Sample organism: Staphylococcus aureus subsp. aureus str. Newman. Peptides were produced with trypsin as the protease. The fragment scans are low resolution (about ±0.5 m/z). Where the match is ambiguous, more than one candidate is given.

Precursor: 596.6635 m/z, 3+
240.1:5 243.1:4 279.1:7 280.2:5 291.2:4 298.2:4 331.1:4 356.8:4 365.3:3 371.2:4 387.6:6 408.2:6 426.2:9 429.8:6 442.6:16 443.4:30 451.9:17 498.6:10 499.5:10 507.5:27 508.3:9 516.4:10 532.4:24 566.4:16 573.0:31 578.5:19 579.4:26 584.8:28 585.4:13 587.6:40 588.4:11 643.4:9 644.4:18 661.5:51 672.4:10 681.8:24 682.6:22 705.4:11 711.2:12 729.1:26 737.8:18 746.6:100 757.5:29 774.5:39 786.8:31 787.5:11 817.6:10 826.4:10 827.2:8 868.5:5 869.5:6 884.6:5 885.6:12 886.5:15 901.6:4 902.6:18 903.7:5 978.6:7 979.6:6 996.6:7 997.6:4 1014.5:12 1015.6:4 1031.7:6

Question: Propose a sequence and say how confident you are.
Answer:
- C[+57.0215]K[+8.0142]EFALEQIELQK[+8.0142]K[+8.0142], probability 99%

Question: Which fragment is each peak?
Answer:
* 746.6 = y12++
* 661.5 = y5
* 774.5 = y6
* 573.0 = y9++
* 757.5 = b6
* 507.5 = y8-H2O++ or b8++
* 532.4 = y4
* 681.8 = y11++
* 644.4 = b5
* 902.6 = y7
* 451.9 = y7++
* 886.5 = b7
* 1014.5 = b8
* 885.6 = y7-NH3
* 817.6 = b13++
* 516.4 = y8++
* 426.2 = b3
* 643.4 = y5-H2O
* 279.1 = b2-H2O
* 869.5 = b7-NH3
* 408.2 = b3-H2O
* 1031.7 = y8
* 868.5 = b7-H2O
* 903.7 = y7 iso1
* 884.6 = y7-H2O
* 291.2 = y2
* 1015.6 = b8 iso1

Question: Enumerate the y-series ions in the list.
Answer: y2, y4, y5, y6, y7, y8, y9, y11 and y12.

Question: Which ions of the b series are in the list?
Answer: b3, b5, b6, b7, b8 and b13.

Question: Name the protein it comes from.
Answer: Isoleucine--tRNA ligase (ileS, A6QG93), residues 124 to 137.

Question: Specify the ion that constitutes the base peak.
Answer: The peak at m/z 746.6 comes from y12++, that is, the last 12 residues (EFALEQIELQKK), charge 2+.